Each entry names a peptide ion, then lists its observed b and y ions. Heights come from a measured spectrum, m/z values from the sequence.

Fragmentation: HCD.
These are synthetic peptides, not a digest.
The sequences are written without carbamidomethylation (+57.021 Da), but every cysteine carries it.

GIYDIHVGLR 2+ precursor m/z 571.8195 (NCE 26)
<peaks>
171.113, 17 b2
175.119, 5 y1
288.203, 2 y2
291.180, 6 y5^2
334.176, 5 b3
345.224, 25 y3
347.722, 13 y6^2
405.235, 14 y7^2
444.293, 20 y4
449.203, 20 b4
486.767, 100 y8^2
543.309, 5 y9^2
562.287, 6 b5
581.352, 54 y5
694.436, 22 y6
699.346, 11 b6
798.414, 12 b7
809.463, 33 y7
855.436, 2 b8
968.520, 3 b9
972.526, 41 y8
</peaks>

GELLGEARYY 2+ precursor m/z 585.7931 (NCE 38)
<peaks>
182.081, 2 y1
187.071, 50 b2
300.155, 27 b3
345.145, 5 y2
501.246, 3 y3
572.283, 37 y4
701.325, 10 y5
758.347, 100 y6
826.442, 2 b8
871.431, 44 y7
984.515, 9 y8
</peaks>

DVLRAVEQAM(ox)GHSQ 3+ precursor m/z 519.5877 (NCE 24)
<peaks>
147.076, 17 y1
215.103, 42 b2
234.108, 3 y2
278.166, 5 b5^2
288.116, 6 y5^2
323.634, 20 y6^2
327.700, 9 b6^2
328.187, 4 b3
371.167, 2 y3
387.664, 15 y7^2
392.222, 21 b7^2
428.189, 22 y4
452.185, 8 y8^2
456.251, 32 b8^2
484.288, 5 b4
491.769, 15 b9^2
555.325, 12 b5
565.287, 4 b10^2
575.224, 46 y5
615.288, 16 y11^2
646.261, 55 y6
662.327, 1 b12^2
671.830, 100 y12^2
705.843, 9 b13^2
774.320, 15 y7
783.436, 36 b7
903.362, 8 y8
911.495, 16 b8
982.532, 4 b9
</peaks>

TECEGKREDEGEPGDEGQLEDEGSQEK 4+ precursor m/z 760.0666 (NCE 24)
<peaks>
147.113, 4 y1
231.098, 4 b2
276.155, 5 y2
391.128, 1 b3
396.672, 2 y7^2
404.214, 5 y3
461.193, 3 y8^2
491.246, 7 y4
517.735, 17 y9^2
520.171, 2 b4
548.267, 30 y5
553.233, 2 b9^2
563.893, 6 b15^3
581.765, 3 y10^2
606.908, 10 b16^3
610.276, 2 y11^2
617.754, 1 b10^2
625.915, 13 b17^3
668.601, 12 b18^3
677.310, 16 y6
706.296, 11 b19^3
710.786, 61 b12^2
749.310, 3 b20^3
759.312, 2 b13^2
787.652, 1 b21^3
787.823, 8 b14^2
792.337, 58 y7
809.347, 2 y15^2
845.336, 45 b15^2
909.858, 47 b16^2
921.380, 68 y8
938.369, 23 b17^2
1002.398, 100 b18^2
1034.464, 32 y9
1058.940, 15 b19^2
1105.458, 1 b9
1123.461, 4 b20^2
1162.522, 1 y10
1180.975, 2 b21^2
1219.544, 1 y11
1420.564, 3 b12
</peaks>

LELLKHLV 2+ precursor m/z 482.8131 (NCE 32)
<peaks>
118.086, 6 y1
231.170, 17 y2
243.134, 100 b2
305.208, 1 y5^2
356.218, 20 b3
361.750, 21 y6^2
367.732, 10 b6^2
368.229, 68 y3
424.274, 5 b7^2
426.271, 13 y7^2
469.302, 5 b4
496.324, 33 y4
597.397, 3 b5
609.408, 31 y5
722.492, 58 y6
734.456, 23 b6
847.540, 3 b7
851.535, 23 y7
</peaks>